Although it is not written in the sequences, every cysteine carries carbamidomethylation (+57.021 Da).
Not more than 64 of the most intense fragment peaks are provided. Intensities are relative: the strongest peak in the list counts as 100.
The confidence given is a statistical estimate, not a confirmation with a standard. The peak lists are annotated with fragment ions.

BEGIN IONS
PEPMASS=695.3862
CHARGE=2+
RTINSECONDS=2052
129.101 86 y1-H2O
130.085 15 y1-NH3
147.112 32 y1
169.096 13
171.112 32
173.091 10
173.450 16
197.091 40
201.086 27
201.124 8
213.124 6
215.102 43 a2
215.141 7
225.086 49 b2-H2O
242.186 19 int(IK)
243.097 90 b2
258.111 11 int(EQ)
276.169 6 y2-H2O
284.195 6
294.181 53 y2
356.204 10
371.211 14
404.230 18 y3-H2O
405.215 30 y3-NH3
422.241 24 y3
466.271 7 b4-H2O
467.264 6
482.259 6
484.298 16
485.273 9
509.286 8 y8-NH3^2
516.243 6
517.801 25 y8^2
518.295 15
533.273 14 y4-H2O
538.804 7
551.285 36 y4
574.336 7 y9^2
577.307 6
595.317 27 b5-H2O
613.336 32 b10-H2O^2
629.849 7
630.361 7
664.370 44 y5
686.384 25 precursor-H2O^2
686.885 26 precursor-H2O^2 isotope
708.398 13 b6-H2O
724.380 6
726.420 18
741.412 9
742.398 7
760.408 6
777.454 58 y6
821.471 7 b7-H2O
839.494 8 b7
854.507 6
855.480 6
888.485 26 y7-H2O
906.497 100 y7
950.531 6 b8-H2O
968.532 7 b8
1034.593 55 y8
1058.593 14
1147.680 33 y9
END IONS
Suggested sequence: (ac)-AEIKELLEQFK
Confidence: 99%
Modified residues: acetylation on the N-terminus | Precursor mass error: +2.0 ppm | Share of listed intensity explained: 75% | Protein match: 2-hydroxyglutaryl-CoA dehydratase D-component (hgdB, D5RC19) | Organism: Fusobacterium nucleatum | Measured neutral mass: 1388.758 Da | Order not fixed by the main ion series: A1-E2

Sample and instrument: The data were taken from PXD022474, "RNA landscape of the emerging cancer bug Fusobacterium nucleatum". The sample was taken from Fusobacterium nucleatum subsp. nucleatum ATCC 23726. The sample: strain: ATCC 23726. Peptides were generated by digestion with trypsin. The fragmentation method was HCD, and the measurements were made on Orbitrap Fusion.